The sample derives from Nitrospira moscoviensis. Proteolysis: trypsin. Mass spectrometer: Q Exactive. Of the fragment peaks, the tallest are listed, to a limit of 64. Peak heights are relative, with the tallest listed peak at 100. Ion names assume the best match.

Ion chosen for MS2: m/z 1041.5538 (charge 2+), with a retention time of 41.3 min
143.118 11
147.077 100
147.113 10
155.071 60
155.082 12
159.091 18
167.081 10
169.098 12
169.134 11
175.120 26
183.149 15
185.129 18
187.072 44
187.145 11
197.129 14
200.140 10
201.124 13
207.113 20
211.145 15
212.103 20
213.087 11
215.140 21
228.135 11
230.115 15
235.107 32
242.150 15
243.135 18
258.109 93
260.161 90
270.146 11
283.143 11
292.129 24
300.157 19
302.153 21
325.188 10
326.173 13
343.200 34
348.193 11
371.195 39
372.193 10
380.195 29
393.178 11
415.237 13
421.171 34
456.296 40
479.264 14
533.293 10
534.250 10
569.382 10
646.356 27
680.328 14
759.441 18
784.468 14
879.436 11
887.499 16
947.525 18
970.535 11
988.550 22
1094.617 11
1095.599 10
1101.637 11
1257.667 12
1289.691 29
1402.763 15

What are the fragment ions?
147.077 -> y1, 258.109 -> b3, 260.161 -> y2, 187.072 -> b2, 371.195 -> b4, 343.200 -> a4, 421.171 -> YAGE internal, 235.107 -> YA internal, 1289.691 -> b12, 646.356 -> b6, 292.129 -> YAG internal, 988.550 -> b9, 215.140 -> TI internal, 302.153 -> IMG internal, 207.113 -> YA-CO internal, 300.157 -> GEI internal, 243.135 -> y2-NH3, 759.441 -> b7, 185.129 -> AI internal, 887.499 -> b8, 230.115 -> a3, 242.150 -> y2-H2O, 680.328 -> y6, 197.129 -> TI-H2O internal, 415.237 -> IMGI internal, 187.145 -> TI-CO internal, 348.193 -> IYA internal, 1101.637 -> b10, 970.535 -> b9-H2O

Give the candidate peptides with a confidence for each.
GEAIKFLQTIMGIYAGEIQ (prob. 0.99)

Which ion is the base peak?
The ion y1 gives the peak at m/z 147.077; it corresponds to the last residue (Q), charge 1+.

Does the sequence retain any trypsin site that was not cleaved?
Uncut after K5; total 1.

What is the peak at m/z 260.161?
Peak at m/z 260.161, assigned y2: the last 2 residues (IQ), charge 1+.